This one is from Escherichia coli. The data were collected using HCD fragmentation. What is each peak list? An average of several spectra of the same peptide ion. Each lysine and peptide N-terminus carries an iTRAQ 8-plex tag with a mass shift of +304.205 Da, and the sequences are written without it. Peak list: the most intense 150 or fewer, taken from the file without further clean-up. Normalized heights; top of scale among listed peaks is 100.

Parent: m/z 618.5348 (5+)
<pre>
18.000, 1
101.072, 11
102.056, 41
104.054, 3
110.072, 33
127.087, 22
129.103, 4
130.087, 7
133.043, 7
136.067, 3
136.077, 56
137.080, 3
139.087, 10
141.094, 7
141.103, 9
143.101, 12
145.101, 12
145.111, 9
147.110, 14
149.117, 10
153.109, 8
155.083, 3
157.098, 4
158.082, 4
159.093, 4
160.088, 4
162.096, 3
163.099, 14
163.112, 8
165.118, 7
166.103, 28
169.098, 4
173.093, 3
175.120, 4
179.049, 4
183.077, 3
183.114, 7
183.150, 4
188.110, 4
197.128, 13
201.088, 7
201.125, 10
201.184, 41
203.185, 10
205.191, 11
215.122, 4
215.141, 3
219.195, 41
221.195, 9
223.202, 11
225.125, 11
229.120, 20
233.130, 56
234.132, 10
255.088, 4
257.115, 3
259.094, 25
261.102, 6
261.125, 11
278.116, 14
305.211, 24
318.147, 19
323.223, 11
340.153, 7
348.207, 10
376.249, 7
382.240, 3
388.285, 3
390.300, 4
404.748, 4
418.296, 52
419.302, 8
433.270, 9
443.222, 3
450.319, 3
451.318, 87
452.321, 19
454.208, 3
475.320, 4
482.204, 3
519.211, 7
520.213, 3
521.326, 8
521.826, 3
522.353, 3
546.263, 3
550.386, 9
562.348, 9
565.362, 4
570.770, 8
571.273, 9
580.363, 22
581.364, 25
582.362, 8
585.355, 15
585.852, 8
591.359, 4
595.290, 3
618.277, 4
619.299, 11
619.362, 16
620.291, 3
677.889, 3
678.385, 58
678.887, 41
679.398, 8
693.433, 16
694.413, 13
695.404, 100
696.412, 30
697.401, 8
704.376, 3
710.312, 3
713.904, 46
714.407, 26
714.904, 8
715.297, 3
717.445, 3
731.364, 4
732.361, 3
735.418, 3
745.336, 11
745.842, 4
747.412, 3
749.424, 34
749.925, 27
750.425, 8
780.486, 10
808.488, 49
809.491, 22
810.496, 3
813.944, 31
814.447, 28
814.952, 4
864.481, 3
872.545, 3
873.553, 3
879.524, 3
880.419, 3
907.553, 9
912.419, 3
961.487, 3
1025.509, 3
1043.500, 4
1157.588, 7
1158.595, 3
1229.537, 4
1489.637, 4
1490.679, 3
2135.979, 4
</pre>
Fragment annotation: y1 = 451.318; y2 = 580.363; y3 = 693.433; y4++ = 404.748; y5 = 879.524; y7 = 1157.588; y9++ = 704.376; y15++ = 961.487; b1 = 418.296; b2 = 581.364; b3 = 695.404; b4 = 808.488; b5 = 907.553; y2-H2O = 562.348; b3-NH3 = 678.385; a1 = 390.300; a4 = 780.486; internal PYG = 318.147; internal PYGID = 546.263; E immonium = 102.056; H immonium = 110.072; Y immonium = 136.077; whole tag = 305.211; Y immonium M+1 = 137.080; b1 M+1 = 419.302; y1 M+1 = 452.321; b2 M+1 = 582.362; b3-NH3 M+1 = 679.398; b3 M+1 = 696.412; b4 M+1 = 809.491; b4 M+2 = 810.496; y7 M+1 = 1158.595
Shortlist:
#1 LYNIVPYGIDATGHIDYADLEK | 99%
Calculated mass: 3087.6378 Da; Explained intensity: 40%; Cleavages seen: 13 of 21; Protein: Serine hydroxymethyltransferase (glyA, P0A825); Residues: 139-160; Species: Escherichia coli; Residues whose order the peaks leave open: P6-Y7, G8-G13, H14-I15, D16-Y17